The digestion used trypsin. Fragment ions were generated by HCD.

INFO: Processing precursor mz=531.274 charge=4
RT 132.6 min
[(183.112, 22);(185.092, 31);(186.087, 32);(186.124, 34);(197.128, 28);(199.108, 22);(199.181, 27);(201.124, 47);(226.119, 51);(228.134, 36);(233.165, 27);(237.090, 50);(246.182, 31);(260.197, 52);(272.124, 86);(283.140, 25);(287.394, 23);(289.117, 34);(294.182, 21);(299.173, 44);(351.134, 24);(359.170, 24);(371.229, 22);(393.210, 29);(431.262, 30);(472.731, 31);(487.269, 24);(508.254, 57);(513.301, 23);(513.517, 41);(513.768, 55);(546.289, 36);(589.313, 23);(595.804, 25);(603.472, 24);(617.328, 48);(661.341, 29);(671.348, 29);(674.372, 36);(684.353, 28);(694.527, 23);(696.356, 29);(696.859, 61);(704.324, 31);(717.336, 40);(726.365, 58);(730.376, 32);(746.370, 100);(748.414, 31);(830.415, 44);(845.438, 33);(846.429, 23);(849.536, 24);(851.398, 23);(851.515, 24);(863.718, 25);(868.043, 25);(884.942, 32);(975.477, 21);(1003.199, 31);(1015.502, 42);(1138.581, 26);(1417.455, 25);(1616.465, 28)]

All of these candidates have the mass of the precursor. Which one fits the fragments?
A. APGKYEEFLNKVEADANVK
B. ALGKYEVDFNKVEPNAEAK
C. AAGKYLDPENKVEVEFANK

Best fit: A

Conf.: 0.99
Marked peaks: b3 226.12; y2 246.18; y4 431.26; y9^2+ 487.27; y18^4+ 513.52; y18^4+ iso1 513.77; y5 546.29; y6 617.33; y12^2+ 674.37; y18^3+ 684.35; PGKYEE internal 704.32; y13-NH3^2+ 730.38; y7 746.37; y8 845.44; y15^2+ 884.94